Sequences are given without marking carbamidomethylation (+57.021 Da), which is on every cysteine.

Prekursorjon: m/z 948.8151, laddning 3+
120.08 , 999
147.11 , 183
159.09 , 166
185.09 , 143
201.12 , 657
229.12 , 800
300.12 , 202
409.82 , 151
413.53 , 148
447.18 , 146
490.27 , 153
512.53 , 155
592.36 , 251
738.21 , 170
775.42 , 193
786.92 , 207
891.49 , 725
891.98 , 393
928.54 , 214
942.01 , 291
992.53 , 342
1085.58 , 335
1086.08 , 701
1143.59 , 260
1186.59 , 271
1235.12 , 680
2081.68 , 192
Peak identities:
- 120.08: imm. F
- 159.09: imm. W
- 185.09: internal-PS
- 201.12: a2
- 229.12: b2
- 300.12: internal-PSD
- 592.36: y10^2
- 891.49: y16^2
- 928.54: y8
- 942.01: y17^2
- 992.53: y18^2
- 1085.58: y19^2
- 1086.08: y19^2+i
- 1186.59: y21^2
- 1235.12: y22^2
Candidate peptides:
1. VEFPSDWTTPLSEGDRVPEVTLLTR: good
Mods: none; Calculated mass: 2843.4341 Da; Intensity explained: 74%; Bonds covered: 9 of 24; Protein match: Redoxin domain-containing protein (PTTT1_LOCUS50639, A0A8J9TMY5); Measured neutral mass: 2843.423 Da; Residues the ladder does not order: V1-E2, S5-D6, P10-D15, R16-V17, P18-R25

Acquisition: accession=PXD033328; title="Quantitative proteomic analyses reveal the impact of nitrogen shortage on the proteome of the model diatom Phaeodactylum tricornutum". Organism: Phaeodactylum tricornutum. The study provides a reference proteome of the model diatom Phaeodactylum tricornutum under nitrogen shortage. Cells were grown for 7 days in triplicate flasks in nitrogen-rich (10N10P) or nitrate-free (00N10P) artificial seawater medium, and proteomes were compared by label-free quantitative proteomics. The sample: strain: Pt1 CCMP2561; material: cells; time: 7 days. The protein sample was treated with trypsin for digestion. The measurements used Q Exactive HF as the mass spectrometer and HCD for fragmentation.